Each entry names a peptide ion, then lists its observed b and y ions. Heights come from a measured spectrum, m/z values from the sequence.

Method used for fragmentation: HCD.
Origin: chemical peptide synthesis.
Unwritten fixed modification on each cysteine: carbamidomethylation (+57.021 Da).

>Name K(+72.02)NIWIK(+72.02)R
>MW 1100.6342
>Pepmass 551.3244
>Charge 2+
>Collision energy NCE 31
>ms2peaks
m/z: 175.1190 | I: 44.8 [y1+]
m/z: 315.1663 | I: 83.8 [b2+]
m/z: 375.2350 | I: 31.4 [y2+]
m/z: 394.2449 | I: 2.9 [y5++]
m/z: 428.2504 | I: 37.1 [b3+]
m/z: 464.2686 | I: 1.7 [b6++]
m/z: 488.3191 | I: 44.9 [y3+]
m/z: 614.3297 | I: 7.9 [b4+]
m/z: 674.3984 | I: 100.0 [y4+]
m/z: 727.4138 | I: 0.7 [b5+]
m/z: 787.4825 | I: 75.1 [y5+]
m/z: 901.5254 | I: 49.6 [y6+]
m/z: 927.5298 | I: 1.3 [b6+]

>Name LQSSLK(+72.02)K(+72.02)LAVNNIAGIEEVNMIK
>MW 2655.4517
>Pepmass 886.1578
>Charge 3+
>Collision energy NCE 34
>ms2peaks
m/z: 147.1128 | I: 54.3 [y1+]
m/z: 242.1499 | I: 35.4 [b2+]
m/z: 260.1969 | I: 5.6 [y2+]
m/z: 329.1819 | I: 7.2 [b3+]
m/z: 391.2374 | I: 6.1 [y3+]
m/z: 465.2687 | I: 15.0 [b7++]
m/z: 488.2626 | I: 7.8 [y8++]
m/z: 505.2803 | I: 24.6 [y4+]
m/z: 521.8108 | I: 7.5 [b8++]
m/z: 529.2980 | I: 5.4 [b5+]
m/z: 557.3293 | I: 6.3 [b9++]
m/z: 604.3487 | I: 12.9 [y5+]
m/z: 729.4141 | I: 11.9 [b6+]
m/z: 733.3913 | I: 17.1 [y6+]
m/z: 862.4339 | I: 37.7 [y7+]
m/z: 929.5302 | I: 25.6 [b7+]
m/z: 975.5179 | I: 18.8 [y8+]
m/z: 1032.5394 | I: 65.6 [y9+]
m/z: 1042.6143 | I: 12.9 [b8+]
m/z: 1103.5765 | I: 100.0 [y10+]
m/z: 1113.6514 | I: 17.4 [b9+]
m/z: 1212.7198 | I: 5.7 [b10+]
m/z: 1216.6606 | I: 7.8 [y11+]
m/z: 1330.7035 | I: 7.0 [y12+]
m/z: 1444.7465 | I: 9.5 [y13+]
m/z: 1553.8898 | I: 7.2 [b13+]

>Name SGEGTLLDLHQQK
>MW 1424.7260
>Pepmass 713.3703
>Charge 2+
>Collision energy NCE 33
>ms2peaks
m/z: 145.0608 | I: 34.0 [b2+]
m/z: 147.1128 | I: 27.1 [y1+]
m/z: 274.1034 | I: 23.9 [b3+]
m/z: 275.1714 | I: 21.5 [y2+]
m/z: 331.1248 | I: 8.1 [b4+]
m/z: 403.2299 | I: 19.6 [y3+]
m/z: 432.1725 | I: 12.8 [b5+]
m/z: 441.2456 | I: 3.6 [y7++]
m/z: 497.7876 | I: 11.3 [y8++]
m/z: 540.2889 | I: 50.5 [y4+]
m/z: 545.2566 | I: 6.9 [b6+]
m/z: 548.3115 | I: 5.4 [y9++]
m/z: 576.8222 | I: 10.3 [y10++]
m/z: 640.3175 | I: 6.9 [b12++]
m/z: 641.3435 | I: 2.7 [y11++]
m/z: 653.3729 | I: 48.5 [y5+]
m/z: 658.3406 | I: 5.1 [b7+]
m/z: 669.8542 | I: 6.5 [y12++]
m/z: 768.3999 | I: 77.0 [y6+]
m/z: 773.3676 | I: 5.3 [b8+]
m/z: 881.4839 | I: 100.0 [y7+]
m/z: 994.5680 | I: 62.5 [y8+]
m/z: 1023.5106 | I: 6.8 [b10+]
m/z: 1095.6157 | I: 24.2 [y9+]
m/z: 1151.5691 | I: 4.2 [b11+]
m/z: 1152.6372 | I: 41.0 [y10+]
m/z: 1279.6277 | I: 4.3 [b12+]

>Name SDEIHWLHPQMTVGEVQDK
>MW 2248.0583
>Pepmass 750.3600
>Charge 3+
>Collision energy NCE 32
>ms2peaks
m/z: 147.1128 | I: 67.0 [y1+]
m/z: 203.0663 | I: 49.0 [b2+]
m/z: 262.1397 | I: 50.6 [y2+]
m/z: 332.1089 | I: 52.3 [b3+]
m/z: 390.1983 | I: 22.6 [y3+]
m/z: 438.2271 | I: 24.1 [y8++]
m/z: 489.2667 | I: 45.4 [y4+]
m/z: 509.7407 | I: 9.5 [b8++]
m/z: 558.2671 | I: 2.6 [b9++]
m/z: 567.7766 | I: 4.1 [y10++]
m/z: 582.2518 | I: 30.2 [b5+]
m/z: 616.3030 | I: 58.6 [y11++]
m/z: 675.3308 | I: 30.0 [y6+]
m/z: 684.8325 | I: 8.0 [y12++]
m/z: 687.8166 | I: 17.5 [b11++]
m/z: 738.3405 | I: 4.2 [b12++]
m/z: 768.3311 | I: 36.5 [b6+]
m/z: 774.3992 | I: 36.8 [y7+]
m/z: 787.8746 | I: 3.8 [b13++]
m/z: 816.3854 | I: 2.7 [b14++]
m/z: 834.4141 | I: 15.0 [y14++]
m/z: 875.4469 | I: 29.3 [y8+]
m/z: 880.9067 | I: 4.5 [b15++]
m/z: 881.4152 | I: 100.0 [b7+]
m/z: 902.9436 | I: 30.6 [y15++]
m/z: 930.4409 | I: 18.4 [b16++]
m/z: 959.4857 | I: 4.1 [y16++]
m/z: 994.4702 | I: 25.0 [b17++]
m/z: 1006.4874 | I: 23.6 [y9+]
m/z: 1018.4741 | I: 41.9 [b8+]
m/z: 1051.9836 | I: 4.1 [b18++]
m/z: 1081.5204 | I: 3.2 [y18++]
m/z: 1231.5988 | I: 7.9 [y11+]
m/z: 1374.6260 | I: 2.5 [b11+]

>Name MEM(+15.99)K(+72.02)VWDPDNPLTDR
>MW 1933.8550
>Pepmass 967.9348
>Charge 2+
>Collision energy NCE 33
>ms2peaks
m/z: 175.1190 | I: 18.1 [y1+]
m/z: 261.0904 | I: 7.4 [b2+]
m/z: 290.1459 | I: 3.9 [y2+]
m/z: 391.1936 | I: 3.3 [y3+]
m/z: 408.1258 | I: 13.5 [b3+]
m/z: 601.3304 | I: 14.0 [y5+]
m/z: 608.2418 | I: 16.8 [b4+]
m/z: 707.3102 | I: 4.2 [b5+]
m/z: 715.3734 | I: 27.9 [y6+]
m/z: 927.4531 | I: 100.0 [y8+]
m/z: 1042.4800 | I: 15.8 [y9+]
m/z: 1228.5593 | I: 43.9 [y10+]
m/z: 1327.6277 | I: 13.7 [y11+]
m/z: 1527.7438 | I: 5.2 [y12+]

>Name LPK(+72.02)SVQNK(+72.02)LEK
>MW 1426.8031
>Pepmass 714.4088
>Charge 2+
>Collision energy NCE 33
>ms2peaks
m/z: 147.1128 | I: 9.1 [y1+]
m/z: 211.1441 | I: 6.2 [b2+]
m/z: 276.1554 | I: 9.1 [y2+]
m/z: 299.1840 | I: 2.1 [b5++]
m/z: 389.2395 | I: 7.1 [y3+]
m/z: 411.2602 | I: 21.9 [b3+]
m/z: 498.2922 | I: 4.1 [b4+]
m/z: 520.2928 | I: 4.9 [b8++]
m/z: 589.3555 | I: 5.4 [y4+]
m/z: 597.3607 | I: 1.1 [b5+]
m/z: 609.3405 | I: 6.6 [y9++]
m/z: 657.8668 | I: 100.0 [y10++]
m/z: 703.3985 | I: 10.2 [y5+]
m/z: 725.4192 | I: 2.5 [b6+]
m/z: 831.4570 | I: 14.6 [y6+]
m/z: 839.4622 | I: 2.7 [b7+]
m/z: 930.5255 | I: 15.0 [y7+]
m/z: 1017.5575 | I: 59.2 [y8+]
m/z: 1039.5782 | I: 5.1 [b8+]
m/z: 1217.6736 | I: 29.0 [y9+]
m/z: 1281.7048 | I: 0.9 [b10+]
m/z: 1314.7263 | I: 5.1 [y10+]

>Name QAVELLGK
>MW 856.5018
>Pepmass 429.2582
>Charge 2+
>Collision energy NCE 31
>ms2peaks
m/z: 147.1128 | I: 45.5 [y1+]
m/z: 200.1030 | I: 14.9 [b2+]
m/z: 204.1343 | I: 100.0 [y2+]
m/z: 299.1714 | I: 3.2 [b3+]
m/z: 317.2183 | I: 51.0 [y3+]
m/z: 329.7103 | I: 6.4 [y6++]
m/z: 365.2289 | I: 0.3 [y7++]
m/z: 428.2140 | I: 6.4 [b4+]
m/z: 430.3024 | I: 73.6 [y4+]
m/z: 559.3450 | I: 62.3 [y5+]
m/z: 654.3821 | I: 0.6 [b6+]
m/z: 658.4134 | I: 33.8 [y6+]
m/z: 711.4036 | I: 1.5 [b7+]
m/z: 729.4505 | I: 11.4 [y7+]

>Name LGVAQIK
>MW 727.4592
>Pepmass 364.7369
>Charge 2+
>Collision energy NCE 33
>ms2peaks
m/z: 147.1128 | I: 100.0 [y1+]
m/z: 171.1128 | I: 30.3 [b2+]
m/z: 260.1969 | I: 62.8 [y2+]
m/z: 270.1812 | I: 5.5 [b3+]
m/z: 341.2183 | I: 18.8 [b4+]
m/z: 469.2769 | I: 1.7 [b5+]

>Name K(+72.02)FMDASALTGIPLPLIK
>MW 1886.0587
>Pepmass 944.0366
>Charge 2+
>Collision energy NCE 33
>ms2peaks
m/z: 147.1128 | I: 14.3 [y1+]
m/z: 260.1969 | I: 11.6 [y2+]
m/z: 348.1918 | I: 46.7 [b2+]
m/z: 470.3337 | I: 98.6 [y4+]
m/z: 479.2323 | I: 22.9 [b3+]
m/z: 594.2592 | I: 17.6 [b4+]
m/z: 680.4705 | I: 100.0 [y6+]
m/z: 793.5546 | I: 5.9 [y7+]
m/z: 823.3655 | I: 5.7 [b7+]
m/z: 843.9786 | I: 5.4 [y16++]
m/z: 850.5760 | I: 19.7 [y8+]
m/z: 936.4495 | I: 6.4 [b8+]
m/z: 951.6237 | I: 30.9 [y9+]
m/z: 1064.7078 | I: 21.4 [y10+]
m/z: 1135.7449 | I: 12.3 [y11+]
m/z: 1207.6028 | I: 6.6 [b11+]
m/z: 1222.7770 | I: 23.6 [y12+]
m/z: 1293.8141 | I: 10.3 [y13+]
m/z: 1408.8409 | I: 13.4 [y14+]
m/z: 1539.8815 | I: 11.2 [y15+]